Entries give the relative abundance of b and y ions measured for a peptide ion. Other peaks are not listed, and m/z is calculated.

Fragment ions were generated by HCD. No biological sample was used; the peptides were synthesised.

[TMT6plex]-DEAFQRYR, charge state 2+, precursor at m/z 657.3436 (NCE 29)
175.119 0.290 = y1 | 338.182 0.100 = y2 |
345.197 0.630 = b1 | 420.727 0.080 = y6²⁺ |
474.240 0.190 = b2 | 485.249 1.000 = y7²⁺ |
488.756 0.090 = b6²⁺ | 545.277 0.090 = b3 |
570.288 0.140 = b7²⁺ | 622.342 0.040 = y4 |
692.345 0.050 = b4 | 820.404 0.040 = b5 |
840.448 0.090 = y6 | 969.490 0.250 = y7 |
976.505 0.050 = b6 | 1139.568 0.130 = b7

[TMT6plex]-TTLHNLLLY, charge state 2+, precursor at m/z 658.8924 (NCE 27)
295.165 0.020 = y2 | 341.708 0.040 = b4²⁺ |
398.729 0.420 = b5²⁺ | 455.271 1.000 = b6²⁺ |
511.813 0.840 = b7²⁺ | 545.350 0.030 = b3 |
568.355 0.270 = b8²⁺ | 682.409 0.040 = b4 |
796.451 0.020 = b5 | 909.536 0.030 = b6 |
1022.620 0.020 = b7

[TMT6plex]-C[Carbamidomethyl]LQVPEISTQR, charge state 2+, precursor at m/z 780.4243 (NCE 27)
175.119 0.310 = y1 | 390.201 0.430 = b1 |
404.225 0.040 = y3 | 491.257 0.070 = y4 |
503.285 0.220 = b2 | 604.341 0.340 = y5 |
631.344 0.520 = b3 | 730.412 1.000 = b4 |
830.437 0.820 = y7 | 929.505 0.210 = y8 |
956.507 0.260 = b6 | 1057.564 0.240 = y9 |
1069.591 0.120 = b7 | 1156.623 0.060 = b8 |
1170.648 0.210 = y10

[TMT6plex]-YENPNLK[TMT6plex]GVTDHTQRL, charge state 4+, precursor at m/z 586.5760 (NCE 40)
132.102 0.030 = y1 | 327.688 0.070 = y5²⁺ |
393.234 0.240 = b1 | 416.262 0.100 = y3 |
517.309 0.280 = y4 | 522.276 0.560 = b2 |
636.319 1.000 = b3 | 654.368 0.520 = y5 |
659.382 0.100 = b7²⁺ | 687.893 0.200 = b8²⁺ |
692.399 0.200 = y10²⁺ | 748.941 0.110 = y11²⁺ |
769.395 0.140 = y6 | 805.962 0.080 = y12²⁺ |
845.464 0.120 = b11²⁺ | 847.415 0.170 = b5 |
854.489 0.050 = y13²⁺ | 870.443 0.220 = y7 |
960.499 0.040 = b6 | 969.511 0.040 = y8 |
1026.533 0.110 = y9

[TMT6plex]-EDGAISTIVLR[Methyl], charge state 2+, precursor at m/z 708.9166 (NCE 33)
189.135 1.000 = y1 | 302.219 0.040 = y2 |
359.213 0.340 = b1 | 401.287 0.040 = y3 |
474.240 0.820 = b2 | 531.261 0.100 = b3 |
602.298 0.230 = b4 | 615.419 0.040 = y5 |
702.451 0.170 = y6 | 715.382 0.270 = b5 |
802.414 0.110 = b6 | 815.535 0.100 = y7 |
903.462 0.240 = b7 | 943.594 0.550 = y9 |
1016.546 0.250 = b8 | 1058.620 0.210 = y10 |
1115.615 0.260 = b9 | 1228.699 0.170 = b10

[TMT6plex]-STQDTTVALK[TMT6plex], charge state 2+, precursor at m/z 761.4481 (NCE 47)
317.202 0.610 = b1 | 376.276 0.850 = y1 |
418.250 0.310 = b2 | 489.360 0.260 = y2 |
546.308 0.230 = b3 | 560.397 0.310 = y3 |
659.465 0.150 = y4 | 661.335 1.000 = b4 |
760.513 0.070 = y5 | 762.383 0.370 = b5 |
861.561 0.050 = y6 | 863.431 0.370 = b6 |
962.499 0.110 = b7 | 1033.536 0.070 = b8

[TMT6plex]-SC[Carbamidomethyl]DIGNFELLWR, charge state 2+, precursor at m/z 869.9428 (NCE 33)
175.119 0.450 = y1 | 317.202 0.200 = b1 |
361.198 0.130 = y2 | 474.282 0.060 = y3 |
477.233 0.090 = b2 | 587.366 0.310 = y4 |
592.260 1.000 = b3 | 705.344 0.240 = b4 |
716.409 0.060 = y5 | 762.365 0.110 = b5 |
863.477 0.080 = y6 | 876.408 0.220 = b6 |
977.520 0.050 = y7 | 1023.477 0.080 = b7 |
1034.542 0.220 = y8 | 1147.626 0.500 = y9 |
1152.519 0.290 = b8 | 1265.603 0.200 = b9 |
1378.687 0.170 = b10 | 1422.683 0.070 = y11 |
1564.767 0.040 = b11

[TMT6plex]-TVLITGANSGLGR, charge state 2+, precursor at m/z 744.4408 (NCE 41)
175.119 0.480 = y1 | 232.140 0.110 = y2 |
331.218 0.990 = b1 | 345.224 0.050 = y3 |
402.246 0.130 = y4 | 430.286 0.950 = b2 |
489.278 0.150 = y5 | 543.370 1.000 = b3 |
603.321 0.070 = y6 | 656.454 0.430 = b4 |
674.358 0.070 = y7 | 731.379 0.220 = y8 |
757.502 0.180 = b5 | 814.524 0.190 = b6 |
832.427 0.380 = y9 | 885.561 0.130 = b7 |
945.511 0.290 = y10 | 999.604 0.050 = b8 |
1058.595 0.300 = y11 | 1086.636 0.020 = b9 |
1143.657 0.040 = b10 | 1157.664 0.190 = y12

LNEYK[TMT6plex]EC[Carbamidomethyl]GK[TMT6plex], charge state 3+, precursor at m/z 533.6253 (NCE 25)
228.134 0.450 = b2 | 297.168 0.140 = y3²⁺ |
357.177 0.290 = b3 | 361.689 0.070 = y4²⁺ |
376.276 0.110 = y1 | 433.297 0.710 = y2 |
439.253 0.190 = b5²⁺ | 503.774 0.140 = b6²⁺ |
520.240 0.060 = b4 | 540.318 0.900 = y5²⁺ |
583.789 0.100 = b7²⁺ | 593.328 0.620 = y3 |
621.849 0.860 = y6²⁺ | 686.371 1.000 = y7²⁺ |
722.370 0.530 = y4 | 743.392 0.310 = y8²⁺ |
877.498 0.040 = b5 | 1006.541 0.040 = b6

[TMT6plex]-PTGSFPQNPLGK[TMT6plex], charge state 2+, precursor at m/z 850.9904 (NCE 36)
376.276 0.180 = y1 | 428.271 0.140 = b2 |
433.297 0.410 = y2 | 485.292 0.130 = b3 |
572.324 0.490 = b4 | 643.434 1.000 = y4 |
719.393 0.710 = b5 | 757.477 0.270 = y5 |
816.445 0.040 = b6 | 885.536 0.060 = y6 |
944.504 0.220 = b7 | 982.588 0.930 = y7 |
1058.547 0.590 = b8 | 1129.657 0.120 = y8 |
1155.600 0.040 = b9 | 1216.689 0.050 = y9 |
1268.684 0.090 = b10 | 1273.710 0.090 = y10 |
1325.705 0.050 = b11 | 1374.758 0.050 = y11

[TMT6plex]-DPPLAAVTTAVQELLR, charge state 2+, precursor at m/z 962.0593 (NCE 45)
175.119 0.350 = y1 | 288.203 0.060 = y2 |
345.197 1.000 = b1 | 401.287 0.140 = y3 |
442.250 0.160 = b2 | 530.330 0.050 = y4 |
539.303 0.040 = b3 | 636.370 0.020 = y12²⁺ |
652.387 0.140 = b4 | 658.388 0.040 = y5 |
723.424 0.190 = b5 | 757.457 0.040 = y6 |
794.461 0.230 = b6 | 828.494 0.060 = y7 |
893.529 0.050 = b7 | 929.541 0.060 = y8 |
994.577 0.010 = b8 | 1030.589 0.090 = y9 |
1129.658 0.050 = y10 | 1200.695 0.060 = y11 |
1271.732 0.060 = y12 | 1384.816 0.030 = y13 |
1481.869 0.040 = y14 | 1578.921 0.090 = y15

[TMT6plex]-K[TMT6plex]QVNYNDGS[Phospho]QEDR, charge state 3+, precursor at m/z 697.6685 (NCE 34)
175.119 0.440 = y1 | 290.146 0.290 = y2 |
294.218 0.060 = b1²⁺ | 358.247 0.150 = b2²⁺ |
407.781 0.200 = b3²⁺ | 419.188 0.040 = y3 |
464.803 0.240 = b4²⁺ | 546.334 0.100 = b5²⁺ |
547.247 0.130 = y4 | 587.428 0.010 = b1 |
603.356 0.150 = b6²⁺ | 660.869 1.000 = b7²⁺ |
689.380 0.100 = b8²⁺ | 771.267 0.040 = y6 |
814.555 0.010 = b3 | 901.430 0.070 = b11²⁺ |
958.943 0.040 = b12²⁺

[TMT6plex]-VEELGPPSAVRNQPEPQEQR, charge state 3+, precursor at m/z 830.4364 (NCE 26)
303.178 1.000 = y2 | 329.239 0.500 = b1 |
458.281 0.250 = b2 | 587.324 0.250 = b3 |
657.331 0.750 = y5 | 700.408 0.250 = b4 |
757.429 0.250 = b5 | 803.941 0.250 = b13²⁺ |
895.451 0.250 = y16²⁺ | 916.989 0.750 = b15²⁺ |
1094.066 0.750 = b18²⁺

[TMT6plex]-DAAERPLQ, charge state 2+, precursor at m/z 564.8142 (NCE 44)
147.076 0.630 = y1 | 260.160 0.160 = y2 |
345.197 1.000 = b1 | 357.213 0.230 = y3 |
386.711 0.180 = b5²⁺ | 416.234 0.390 = b2 |
435.238 0.060 = b6²⁺ | 487.271 0.530 = b3 |
513.314 0.120 = y4 | 616.314 0.360 = b4 |
713.394 0.080 = y6 | 784.431 0.480 = y7